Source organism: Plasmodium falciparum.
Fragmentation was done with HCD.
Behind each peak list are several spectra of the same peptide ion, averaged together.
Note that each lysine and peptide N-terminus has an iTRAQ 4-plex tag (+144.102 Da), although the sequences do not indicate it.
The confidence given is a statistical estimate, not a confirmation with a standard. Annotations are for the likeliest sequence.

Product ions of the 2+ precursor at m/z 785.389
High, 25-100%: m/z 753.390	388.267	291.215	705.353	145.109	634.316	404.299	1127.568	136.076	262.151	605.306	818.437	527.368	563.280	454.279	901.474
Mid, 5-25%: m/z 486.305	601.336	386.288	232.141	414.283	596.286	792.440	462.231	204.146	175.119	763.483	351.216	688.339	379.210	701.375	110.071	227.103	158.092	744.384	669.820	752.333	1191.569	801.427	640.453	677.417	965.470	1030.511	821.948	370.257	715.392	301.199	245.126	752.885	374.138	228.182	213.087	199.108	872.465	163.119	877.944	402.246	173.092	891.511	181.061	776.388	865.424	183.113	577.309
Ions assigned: [(145.109, "whole tag"), (158.092, "y1-NH3"), (175.119, "y1"), (204.146, "a1"), (232.141, "b1"), (245.126, "y2-NH3"), (262.151, "y2"), (351.216, "a2"), (374.138, "int(PEM[+15.9949])"), (379.210, "b2"), (462.231, "y4"), (563.280, "y5"), (577.309, "a4"), (596.286, "y11^2"), (605.306, "b4"), (634.316, "y6"), (669.820, "y12^2"), (688.339, "b5-CH4SO"), (705.353, "y7"), (753.390, "prec-CH4SO^2"), (776.388, "prec-H2O^2"), (801.427, "b6-CH4SO"), (818.437, "y8"), (865.424, "b6"), (872.465, "b7-CH4SO"), (901.474, "y9-CH4SO"), (965.470, "y9"), (1030.511, "y10-CH4SO"), (1127.568, "y11-CH4SO"), (1191.569, "y11")]
Suggested sequence: SFPEM[+15.9949]LAATAESR
Match confidence: 99%
Close rivals: none
Modifications: oxidation on M5
Molecular formula: C64[13C]3H108N17[15N]O23S
Explained intensity: 51%